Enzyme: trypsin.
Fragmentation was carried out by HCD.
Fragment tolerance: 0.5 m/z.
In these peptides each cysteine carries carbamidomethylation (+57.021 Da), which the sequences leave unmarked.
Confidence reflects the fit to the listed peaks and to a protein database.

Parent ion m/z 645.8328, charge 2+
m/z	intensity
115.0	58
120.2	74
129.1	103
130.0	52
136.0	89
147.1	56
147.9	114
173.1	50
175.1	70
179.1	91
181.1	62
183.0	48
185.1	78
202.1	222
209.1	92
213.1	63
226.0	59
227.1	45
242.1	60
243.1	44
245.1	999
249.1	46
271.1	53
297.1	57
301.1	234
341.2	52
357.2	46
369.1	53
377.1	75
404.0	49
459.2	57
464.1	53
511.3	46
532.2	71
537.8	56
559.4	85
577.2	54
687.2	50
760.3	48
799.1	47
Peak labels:
147.9,y1
245.1,y2
202.1,b2
301.1,b3
464.1,b4
577.2,b5
185.1,b2-NH3
559.4,b5-H2O
687.2,b6-H2O
136.0,imm. Y
Best candidate: SNVYLQVLEPE (prob. 0.99)
Modified residues: none
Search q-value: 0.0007
Measured neutral mass: 1289.651 Da
Specificity: one end was not made by the enzyme
Order taken from the database: S1-N2, Q6-E9